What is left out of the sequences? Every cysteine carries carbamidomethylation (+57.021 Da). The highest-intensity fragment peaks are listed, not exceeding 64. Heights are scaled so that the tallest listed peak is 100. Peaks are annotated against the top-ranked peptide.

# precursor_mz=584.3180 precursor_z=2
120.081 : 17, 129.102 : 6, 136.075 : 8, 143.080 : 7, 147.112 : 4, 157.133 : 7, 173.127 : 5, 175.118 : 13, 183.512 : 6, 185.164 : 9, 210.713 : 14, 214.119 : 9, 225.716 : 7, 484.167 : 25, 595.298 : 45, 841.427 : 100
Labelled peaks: 175.118 = y1 +R; 595.298 = y4 +WAY; 841.427 = y6 +FV; 143.080 = b2 +AA; 214.119 = b3 +A; 120.081 = imm(F); 136.075 = imm(Y)
Call: AAALFVWAYR
Conf.: 0.99
Modifications: none
Share of listed intensity explained: 71%
Cleavages seen: 5 of 9
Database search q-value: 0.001
From protein: Uncharacterized protein (CHLRE_11g476351v5, A0A2K3CVJ8)
Organism: Chlamydomonas reinhardtii
Measured neutral mass: 1166.621 Da

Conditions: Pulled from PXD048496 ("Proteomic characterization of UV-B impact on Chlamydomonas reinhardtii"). The analysed material came from Chlamydomonas reinhardtii. Conditions of this sample: material: cells, membrane-enriched pellet; treatment: UV-B; time: 16 h; medium: High Salt Medium. Peptides were produced with trypsin as the protease. The data come from Q Exactive HF.